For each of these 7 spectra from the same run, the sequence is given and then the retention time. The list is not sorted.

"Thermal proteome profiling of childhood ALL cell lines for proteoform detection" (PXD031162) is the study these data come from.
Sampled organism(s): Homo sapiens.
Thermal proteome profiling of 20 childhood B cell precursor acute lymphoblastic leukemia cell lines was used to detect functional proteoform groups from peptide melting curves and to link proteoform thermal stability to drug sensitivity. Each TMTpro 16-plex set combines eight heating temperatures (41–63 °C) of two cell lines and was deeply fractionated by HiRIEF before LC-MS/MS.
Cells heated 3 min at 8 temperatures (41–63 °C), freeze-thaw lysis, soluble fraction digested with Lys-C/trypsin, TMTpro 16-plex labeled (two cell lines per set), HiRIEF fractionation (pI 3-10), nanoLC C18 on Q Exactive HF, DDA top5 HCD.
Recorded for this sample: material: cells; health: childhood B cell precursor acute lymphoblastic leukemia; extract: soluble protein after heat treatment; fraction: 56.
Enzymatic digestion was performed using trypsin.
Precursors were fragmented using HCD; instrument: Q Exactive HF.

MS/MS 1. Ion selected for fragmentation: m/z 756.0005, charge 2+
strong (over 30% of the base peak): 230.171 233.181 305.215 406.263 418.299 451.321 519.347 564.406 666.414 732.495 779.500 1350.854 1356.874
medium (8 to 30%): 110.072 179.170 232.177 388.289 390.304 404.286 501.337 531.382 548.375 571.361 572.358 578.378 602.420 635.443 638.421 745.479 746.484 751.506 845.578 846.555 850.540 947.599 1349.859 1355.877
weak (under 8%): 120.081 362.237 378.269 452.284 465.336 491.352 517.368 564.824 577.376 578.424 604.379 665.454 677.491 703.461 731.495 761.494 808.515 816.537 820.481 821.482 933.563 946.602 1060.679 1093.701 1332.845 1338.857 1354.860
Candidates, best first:
* (+304.21)-TLFLPALK(+304.21) [0.99]
Identified fragments: y1 (451.321), y2 (564.406), y3 (635.443), y4 (732.495), y5 (845.578), b1 (406.263), b2 (519.347), b3 (666.414), b4 (779.500), b6 (947.599), b7 (1060.679), b2-18 (501.337), b4-18 (761.494), a1 (378.269), a2 (491.352), a3 (638.421), a4 (751.506), imm(F) (120.081), intact tag (305.215)
Retention time: 53.8 min

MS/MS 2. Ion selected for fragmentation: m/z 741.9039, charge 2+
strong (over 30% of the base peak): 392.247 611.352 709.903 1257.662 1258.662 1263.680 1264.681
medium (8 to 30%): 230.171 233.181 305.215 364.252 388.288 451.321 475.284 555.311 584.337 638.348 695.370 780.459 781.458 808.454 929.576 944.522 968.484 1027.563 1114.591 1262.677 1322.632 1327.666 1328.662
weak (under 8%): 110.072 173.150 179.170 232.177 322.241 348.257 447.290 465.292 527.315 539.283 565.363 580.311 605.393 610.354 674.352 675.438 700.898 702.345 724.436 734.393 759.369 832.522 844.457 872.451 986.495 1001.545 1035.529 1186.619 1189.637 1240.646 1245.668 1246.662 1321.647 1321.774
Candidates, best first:
* (+304.21)-SM(+15.99)YGIC(+57.02)K(+304.21) [0.99]
Identified fragments: y1 (451.321), y2 (611.352), y3 (724.436), y4 (781.458), y5 (944.522), b1 (392.247), b2 (539.283), b3 (702.345), b4 (759.369), b5 (872.451), y6-64 (1027.563), b2-64 (475.284), b3-64 (638.348), b4-64 (695.370), b5-64 (808.454), b6-64 (968.484), a1 (364.252), a3 (674.352), a5 (844.457), parent-64^2+ (709.903), intact tag (305.215)
Retention time: 31.8 min

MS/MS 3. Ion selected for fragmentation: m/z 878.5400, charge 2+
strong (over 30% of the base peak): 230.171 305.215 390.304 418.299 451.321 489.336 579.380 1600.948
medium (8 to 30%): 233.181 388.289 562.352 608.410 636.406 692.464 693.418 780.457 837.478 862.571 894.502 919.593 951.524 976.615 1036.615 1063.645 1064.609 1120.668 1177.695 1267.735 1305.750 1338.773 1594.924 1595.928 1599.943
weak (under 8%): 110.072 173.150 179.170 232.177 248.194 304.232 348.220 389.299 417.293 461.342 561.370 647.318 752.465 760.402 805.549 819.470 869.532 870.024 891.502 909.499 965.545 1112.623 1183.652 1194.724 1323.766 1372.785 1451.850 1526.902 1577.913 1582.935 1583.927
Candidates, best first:
* (+304.21)-IAFGSGGGLLQK(+304.21) [0.99]
Identified fragments: y1 (451.321), y2 (579.380), y3 (692.464), y4 (805.549), y5 (862.571), y6 (919.593), y7 (976.615), y8 (1063.645), y9 (1120.668), y10 (1267.735), y11 (1338.773), b1 (418.299), b2 (489.336), b3 (636.406), b5 (780.457), b6 (837.478), b7 (894.502), b8 (951.524), b9 (1064.609), b10 (1177.695), b11 (1305.750), y2-18 (561.370), y2-17 (562.352), b6-18 (819.470), a1 (390.304), a2 (461.342), a3 (608.410), a5 (752.465), a9 (1036.615), parent-18^2+ (869.532), parent-17^2+ (870.024), intact tag (305.215)
Retention time: 47.6 min

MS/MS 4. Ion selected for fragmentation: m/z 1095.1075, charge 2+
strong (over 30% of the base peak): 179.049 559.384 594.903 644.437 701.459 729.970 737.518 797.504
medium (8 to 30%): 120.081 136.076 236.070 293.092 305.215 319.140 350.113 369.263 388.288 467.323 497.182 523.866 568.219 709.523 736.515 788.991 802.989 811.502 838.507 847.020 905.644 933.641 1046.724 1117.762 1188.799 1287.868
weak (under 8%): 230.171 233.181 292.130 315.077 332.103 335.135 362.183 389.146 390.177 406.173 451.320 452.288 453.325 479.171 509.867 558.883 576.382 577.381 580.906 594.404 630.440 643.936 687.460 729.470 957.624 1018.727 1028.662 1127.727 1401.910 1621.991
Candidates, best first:
* (+304.21)-K(+304.21)PVIAAVNGYAFGGGC(+57.02) [0.99]
Identified fragments: y1 (179.049), y2 (236.070), y3 (293.092), y4 (350.113), y5 (497.182), y6 (568.219), b1 (737.518), b3 (933.641), b4 (1046.724), b5 (1117.762), b6 (1188.799), b7 (1287.868), b8 (1401.910), b8^2+ (701.459), b9^2+ (729.970), b10 (1621.991), b10^2+ (811.502), b11^2+ (847.020), y4-18 (332.103), b10-17^2+ (802.989), b11-17^2+ (838.507), a1 (709.523), a3 (905.644), a4 (1018.727), internal GYA (292.130), internal FGGG (319.140), internal NGY (335.135), internal NGYA (406.173), internal PVIAA (452.288), imm(F) (120.081), imm(Y) (136.076), intact tag (305.215)
Retention time: 48.2 min

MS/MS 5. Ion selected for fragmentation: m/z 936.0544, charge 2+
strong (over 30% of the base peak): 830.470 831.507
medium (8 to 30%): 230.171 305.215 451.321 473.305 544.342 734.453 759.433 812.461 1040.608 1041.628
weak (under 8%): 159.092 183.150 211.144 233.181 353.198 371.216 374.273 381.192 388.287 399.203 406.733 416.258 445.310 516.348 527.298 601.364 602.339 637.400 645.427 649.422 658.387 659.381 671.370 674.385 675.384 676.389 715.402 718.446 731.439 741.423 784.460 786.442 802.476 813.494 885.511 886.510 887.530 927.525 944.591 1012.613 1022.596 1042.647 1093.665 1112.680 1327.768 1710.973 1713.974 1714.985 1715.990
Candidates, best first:
* (+304.21)-PAAGGTAPLPPWK(+304.21) [0.99]
Identified fragments: y1 (451.321), y2 (637.400), y3 (734.453), y4 (831.507), y5 (944.591), y7 (1112.680), y10 (1327.768), b2 (473.305), b3 (544.342), b4 (601.364), b5 (658.387), b6 (759.433), b7 (830.470), b8 (927.525), b9 (1040.608), y4-18 (813.494), b6-18 (741.423), b7-18 (812.461), b9-18 (1022.596), a1 (374.273), a2 (445.310), a3 (516.348), a6 (731.439), a7 (802.476), a9 (1012.613), internal PL-28 (183.150), internal PL (211.144), internal PPW (381.192), imm(W) (159.092), intact tag (305.215)
Retention time: 43.7 min

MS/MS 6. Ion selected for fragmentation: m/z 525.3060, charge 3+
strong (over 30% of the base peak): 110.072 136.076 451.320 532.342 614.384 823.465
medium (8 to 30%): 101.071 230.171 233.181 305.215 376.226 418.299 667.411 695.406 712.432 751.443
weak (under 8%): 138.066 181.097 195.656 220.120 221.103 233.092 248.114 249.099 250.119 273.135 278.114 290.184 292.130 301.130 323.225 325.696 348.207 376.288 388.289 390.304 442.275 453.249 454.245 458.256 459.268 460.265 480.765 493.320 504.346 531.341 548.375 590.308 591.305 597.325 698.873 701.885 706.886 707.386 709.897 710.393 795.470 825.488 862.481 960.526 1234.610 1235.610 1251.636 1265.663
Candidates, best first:
* (+304.21)-LNYQHYK(+304.21) [0.99]
Identified fragments: y1 (451.320), y2 (614.384), y3 (751.443), y3^2+ (376.226), b1 (418.299), b2 (532.342), b3 (695.406), b4 (823.465), b5 (960.526), b5^2+ (480.765), y4-17 (862.481), a1 (390.304), a2 (504.346), a3 (667.411), a4 (795.470), internal NY-28 (250.119), internal HY-28 (273.135), internal NY (278.114), internal YQ (292.130), internal HY (301.130), imm(Q) (101.071), imm(H) (110.072), imm(Y) (136.076), intact tag (305.215)
Retention time: 29.2 min

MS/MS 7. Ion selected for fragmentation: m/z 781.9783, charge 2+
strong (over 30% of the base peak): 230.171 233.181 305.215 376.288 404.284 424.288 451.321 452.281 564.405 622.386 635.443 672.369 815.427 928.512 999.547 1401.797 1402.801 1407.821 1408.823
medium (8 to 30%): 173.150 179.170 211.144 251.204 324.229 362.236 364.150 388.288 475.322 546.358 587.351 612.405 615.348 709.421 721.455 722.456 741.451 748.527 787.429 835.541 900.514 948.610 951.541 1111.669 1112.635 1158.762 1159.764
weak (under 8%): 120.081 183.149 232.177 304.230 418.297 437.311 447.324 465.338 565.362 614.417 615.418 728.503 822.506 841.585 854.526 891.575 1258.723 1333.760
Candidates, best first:
* (+304.21)-FYGE(+14.02)LALK(+304.21) [0.90]
Identified fragments: y1 (451.321), y2 (564.405), y3 (635.443), y4 (748.527), y6 (948.610), y7 (1111.669), b1 (452.281), b2 (615.348), b3 (672.369), b4 (815.427), b5 (928.512), b6 (999.547), b7 (1112.635), a1 (424.288), a2 (587.351), a4 (787.429), a5 (900.514), internal YGE(+14.02) (364.150), imm(F) (120.081), intact tag (305.215)
Retention time: 50.9 min